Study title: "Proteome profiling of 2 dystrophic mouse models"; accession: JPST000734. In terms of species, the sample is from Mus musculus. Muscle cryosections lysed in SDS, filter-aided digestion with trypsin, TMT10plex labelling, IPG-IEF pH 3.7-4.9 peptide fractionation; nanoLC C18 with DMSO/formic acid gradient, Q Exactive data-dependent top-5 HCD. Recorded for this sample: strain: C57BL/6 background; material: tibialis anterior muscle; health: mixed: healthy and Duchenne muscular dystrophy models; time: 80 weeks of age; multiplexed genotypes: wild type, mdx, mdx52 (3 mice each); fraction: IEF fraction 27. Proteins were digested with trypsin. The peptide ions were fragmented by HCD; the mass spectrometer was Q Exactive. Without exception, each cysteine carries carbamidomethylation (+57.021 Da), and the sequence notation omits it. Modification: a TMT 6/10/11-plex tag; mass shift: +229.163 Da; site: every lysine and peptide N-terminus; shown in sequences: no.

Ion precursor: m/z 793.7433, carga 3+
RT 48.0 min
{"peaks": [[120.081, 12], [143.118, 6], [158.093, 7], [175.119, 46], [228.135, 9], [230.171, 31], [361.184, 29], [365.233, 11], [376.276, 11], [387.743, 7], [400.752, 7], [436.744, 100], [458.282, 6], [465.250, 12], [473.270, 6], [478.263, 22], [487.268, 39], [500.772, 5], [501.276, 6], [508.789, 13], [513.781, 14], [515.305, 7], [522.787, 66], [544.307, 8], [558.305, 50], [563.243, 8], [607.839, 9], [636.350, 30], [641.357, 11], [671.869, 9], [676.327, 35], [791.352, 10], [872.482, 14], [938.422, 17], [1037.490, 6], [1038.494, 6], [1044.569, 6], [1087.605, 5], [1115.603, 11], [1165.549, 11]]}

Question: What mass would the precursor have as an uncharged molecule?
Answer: M = (m/z − 1.00728) × 3 = 2378.208 Da.

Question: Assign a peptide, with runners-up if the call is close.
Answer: RGTGGVDTAAVGAVFDISN(+0.98)ADR 98%

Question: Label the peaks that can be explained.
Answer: 436.744 b7++; 522.787 b9++; 558.305 b10++; 175.119 y1; 487.268 b8++; 676.327 y6; 230.171 intact tag; 636.350 b12++; 361.184 y3; 478.263 b8-H2O++; 938.422 y8; 872.482 b7; 513.781 b9-H2O++; 120.081 F immonium; 641.357 b5-NH3; 1165.549 y11; 1115.603 b10; 791.352 y7; 228.135 internal AVG; 607.839 b11++; 671.869 b13++; 563.243 y5; 158.093 y1-NH3; 1038.494 y9 isotope; 1037.490 y9; 1044.569 b9; 1087.605 a10

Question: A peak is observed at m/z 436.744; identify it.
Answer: What appears at m/z 436.744 is b7++, namely the first 7 residues (RGTGGVD), charge 2+.

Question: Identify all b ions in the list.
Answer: b7, b8, b9, b10, b11, b12 and b13.

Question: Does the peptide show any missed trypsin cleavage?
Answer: 1 found, after R1.